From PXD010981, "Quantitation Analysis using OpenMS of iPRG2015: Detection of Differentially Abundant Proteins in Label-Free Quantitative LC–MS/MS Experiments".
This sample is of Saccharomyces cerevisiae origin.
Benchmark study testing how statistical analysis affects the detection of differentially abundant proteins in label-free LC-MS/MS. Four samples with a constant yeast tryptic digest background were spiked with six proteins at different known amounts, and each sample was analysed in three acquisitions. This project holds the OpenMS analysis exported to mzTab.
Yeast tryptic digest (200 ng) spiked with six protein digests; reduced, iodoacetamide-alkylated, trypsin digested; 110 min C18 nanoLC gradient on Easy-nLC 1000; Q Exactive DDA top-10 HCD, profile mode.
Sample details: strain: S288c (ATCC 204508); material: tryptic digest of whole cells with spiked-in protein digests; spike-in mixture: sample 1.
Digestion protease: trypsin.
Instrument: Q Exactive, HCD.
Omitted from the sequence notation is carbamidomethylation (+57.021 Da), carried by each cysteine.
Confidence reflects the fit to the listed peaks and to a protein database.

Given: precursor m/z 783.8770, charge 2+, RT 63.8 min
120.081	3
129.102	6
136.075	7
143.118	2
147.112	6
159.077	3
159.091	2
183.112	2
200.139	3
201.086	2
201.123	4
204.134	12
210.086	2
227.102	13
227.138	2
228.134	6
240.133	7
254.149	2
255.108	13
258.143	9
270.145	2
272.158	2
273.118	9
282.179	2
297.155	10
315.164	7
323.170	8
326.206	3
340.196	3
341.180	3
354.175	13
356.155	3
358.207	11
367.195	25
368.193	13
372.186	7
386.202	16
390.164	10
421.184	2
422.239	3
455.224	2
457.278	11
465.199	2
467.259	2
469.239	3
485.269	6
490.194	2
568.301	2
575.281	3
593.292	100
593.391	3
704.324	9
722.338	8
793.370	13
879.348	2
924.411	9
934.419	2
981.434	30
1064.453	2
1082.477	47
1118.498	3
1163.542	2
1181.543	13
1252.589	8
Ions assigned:
- y1, 147.112
- y2, 204.134
- y3, 367.195
- y5, 593.292
- y6, 722.338
- y7, 793.370
- y8, 924.411
- y9, 981.434
- y10, 1082.477
- y11, 1181.543
- y12, 1252.589
- b3, 228.134
- b4, 315.164
- b5, 386.202
- b6, 485.269
- y1-H2O, 129.102
- y5-H2O, 575.281
- y6-H2O, 704.324
- y11-H2O, 1163.542
- b4-H2O, 297.155
- b5-H2O, 368.193
- b6-H2O, 467.259
- b7-H2O, 568.301
- a3, 200.139
- a5, 358.207
- a6, 457.278
- internal SA, 159.077
- internal IS-H2O, 183.112
- internal AE, 201.086
- internal IS, 201.123
- internal EP, 227.102
- internal GIS-H2O, 240.133
- internal ISA-H2O, 254.149
- internal GIS, 258.143
- internal ISA, 272.158
- internal PEY, 390.164
- imm(Y), 136.075
Sequences that fit: {"GGISAVTGMAEPEYGK": 0.99}
PTMs: none; Mass error: -0.1 ppm; Matched intensity: 81%; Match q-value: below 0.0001; From protein: Ceramide-binding protein SVF1 (SVF1, Q05515); Residues: 7-22; Organism: Saccharomyces cerevisiae; Observed mass: 1565.739 Da